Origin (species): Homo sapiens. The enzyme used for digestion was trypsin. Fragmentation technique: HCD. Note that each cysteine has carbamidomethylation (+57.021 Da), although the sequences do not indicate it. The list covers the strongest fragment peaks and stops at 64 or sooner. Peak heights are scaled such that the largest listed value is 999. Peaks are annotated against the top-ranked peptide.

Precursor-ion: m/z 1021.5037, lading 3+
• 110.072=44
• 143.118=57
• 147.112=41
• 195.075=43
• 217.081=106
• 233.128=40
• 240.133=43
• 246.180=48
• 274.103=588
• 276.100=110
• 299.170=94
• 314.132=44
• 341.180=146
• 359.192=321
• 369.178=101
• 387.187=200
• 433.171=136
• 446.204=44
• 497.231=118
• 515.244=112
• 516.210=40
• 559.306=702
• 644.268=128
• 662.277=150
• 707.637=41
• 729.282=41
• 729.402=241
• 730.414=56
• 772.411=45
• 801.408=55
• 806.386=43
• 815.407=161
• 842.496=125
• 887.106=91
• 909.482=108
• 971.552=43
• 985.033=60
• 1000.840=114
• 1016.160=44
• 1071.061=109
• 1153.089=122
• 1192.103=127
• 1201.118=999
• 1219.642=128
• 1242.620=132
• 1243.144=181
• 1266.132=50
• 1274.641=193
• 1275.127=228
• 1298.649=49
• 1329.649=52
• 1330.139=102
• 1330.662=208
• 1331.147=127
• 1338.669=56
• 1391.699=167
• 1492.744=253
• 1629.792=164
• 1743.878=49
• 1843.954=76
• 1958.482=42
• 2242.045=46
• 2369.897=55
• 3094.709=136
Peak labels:
m/z 110.072: Imm-H
m/z 147.112: y1
m/z 217.081: b2
m/z 246.180: y2
m/z 274.103: b3
m/z 276.100: int. QM[+15.9949]
m/z 299.170: int. GIQ
m/z 314.132: int. PSE
m/z 359.192: a4
m/z 369.178: b4-H2O
m/z 387.187: b4
m/z 433.171: int. PYGD
m/z 446.204: int. GIQM[+15.9949]
m/z 497.231: b5-H2O
m/z 515.244: b5
m/z 559.306: y5
m/z 644.268: b6-H2O
m/z 662.277: b6
m/z 729.402: y7
m/z 815.407: y15++
m/z 842.496: y8
m/z 971.552: y9
m/z 985.033: y18++
m/z 1071.061: y20++
m/z 1192.103: y22-H2O++
m/z 1201.118: y22++
m/z 1219.642: y11
m/z 1266.132: y23-NH3++
m/z 1274.641: y23++
m/z 1329.649: y24-H2O++
m/z 1330.139: y24-NH3++
m/z 1338.669: y24++
m/z 1391.699: y13
m/z 1492.744: y14
m/z 1629.792: y15
Putative IDs: {"TDGIQM[+15.9949]PYGDILLHTGDFTELGLPSEVK": "near certain, 99%"}
Molecular formula: C136H212N32O46S
Calculated mass: 3061.4954 Da
Mass error: -2.0 ppm
Protein match: Metallophosphoesterase MPPED2 (MPPED2, Q15777)
Observed mass: 3061.489 Da